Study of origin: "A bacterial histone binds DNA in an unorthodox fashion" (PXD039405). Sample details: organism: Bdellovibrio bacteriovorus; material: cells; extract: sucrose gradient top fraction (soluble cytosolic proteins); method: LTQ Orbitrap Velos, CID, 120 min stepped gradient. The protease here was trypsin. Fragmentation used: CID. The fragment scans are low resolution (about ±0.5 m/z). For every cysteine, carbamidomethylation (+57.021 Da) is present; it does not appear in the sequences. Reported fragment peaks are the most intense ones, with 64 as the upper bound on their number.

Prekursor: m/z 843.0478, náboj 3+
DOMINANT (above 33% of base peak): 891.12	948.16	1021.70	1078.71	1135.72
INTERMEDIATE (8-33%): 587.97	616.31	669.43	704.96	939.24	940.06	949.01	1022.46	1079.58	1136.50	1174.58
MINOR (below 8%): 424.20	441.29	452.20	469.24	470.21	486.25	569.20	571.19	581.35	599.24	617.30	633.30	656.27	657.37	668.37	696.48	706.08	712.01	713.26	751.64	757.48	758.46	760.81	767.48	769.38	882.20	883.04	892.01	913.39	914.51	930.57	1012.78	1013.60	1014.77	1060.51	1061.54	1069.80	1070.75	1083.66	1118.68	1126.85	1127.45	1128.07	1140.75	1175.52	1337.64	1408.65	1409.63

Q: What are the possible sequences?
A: SGLNNFNTAAEAYNFQESQHER - 99%

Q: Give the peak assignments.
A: 424.20 (y(3)-17), 441.29 (y(3)), 469.24 (b(5)-17), 470.21 (b(5)-17 isotope), 486.25 (b(5)), 569.20 (y(4)), 587.97 (y(9)^2+), 616.31 (b(6)-17), 617.30 (b(6)-17 isotope), 633.30 (b(6)), 656.27 (y(5)), 657.37 (y(5) isotope), 669.43 (y(10)^2+), 704.96 (y(11)^2+), 769.38 (y(12)^2+), 891.12 (y(15)^2+), 913.39 (y(7)), 914.51 (y(7) isotope), 939.24 (y(16)-18^2+ or y(16)-17^2+), 948.16 (y(16)^2+), 1021.70 (y(17)^2+), 1060.51 (y(8)), 1078.71 (y(18)^2+), 1135.72 (y(19)^2+), 1174.58 (y(9)), 1175.52 (y(9) isotope), 1337.64 (y(10)), 1408.65 (y(11)), 1409.63 (y(11) isotope)

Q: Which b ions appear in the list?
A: b5 and b6.

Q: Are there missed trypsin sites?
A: Missed sites: 0.

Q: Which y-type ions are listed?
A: y3, y4, y5, y7, y8, y9, y10, y11, y12, y15, y16, y17, y18 and y19.

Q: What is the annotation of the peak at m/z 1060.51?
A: m/z 1060.51 is identified as y(8), representing the last 8 residues (FQESQHER), charge 1+.